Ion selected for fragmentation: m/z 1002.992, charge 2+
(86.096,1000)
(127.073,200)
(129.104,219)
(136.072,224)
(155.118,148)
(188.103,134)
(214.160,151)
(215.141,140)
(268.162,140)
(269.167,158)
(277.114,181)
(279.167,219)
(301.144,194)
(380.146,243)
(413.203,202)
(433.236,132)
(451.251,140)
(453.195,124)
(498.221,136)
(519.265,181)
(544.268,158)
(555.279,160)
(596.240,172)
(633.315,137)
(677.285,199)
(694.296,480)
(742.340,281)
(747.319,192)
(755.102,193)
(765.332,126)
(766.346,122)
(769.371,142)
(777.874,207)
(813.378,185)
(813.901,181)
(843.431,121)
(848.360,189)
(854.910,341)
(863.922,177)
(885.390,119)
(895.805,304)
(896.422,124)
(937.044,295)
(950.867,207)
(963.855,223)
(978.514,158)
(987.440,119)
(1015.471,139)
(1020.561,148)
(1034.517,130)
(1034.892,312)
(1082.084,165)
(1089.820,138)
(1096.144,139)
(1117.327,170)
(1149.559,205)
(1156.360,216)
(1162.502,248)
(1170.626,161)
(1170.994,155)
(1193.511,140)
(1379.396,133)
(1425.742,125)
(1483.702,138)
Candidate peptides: {"SEYSQVATEVFELAATLF": "90%"}
Modified residues: none
Chemical formula: C92H137N19O31
Theoretical neutral mass: 2003.9728 Da
Share of listed intensity explained: 24%
Bonds covered: 5 of 17
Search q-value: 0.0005
Protein match: H/ACA ribonucleoprotein complex subunit 2 (L484_005316, W9R918)
Location: 138-155
Fragment ions:
86.096	L/I immonium
136.072	Y immonium
279.167	y2
380.146	b3
433.236	y4-H2O
451.251	y4
694.296	b6
747.319	b7-H2O
765.332	b7
848.360	b8-H2O

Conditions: The sample is from Morus alba. Experimental condition: material: suspension culture cells; extract: total protein, phenol extraction, tryptic digest; treatment: control (unelicited); time: 72 h. Proteins were subjected to digestion with trypsin. Measured on 6550 iFunnel Q-TOF LC/MS (CID).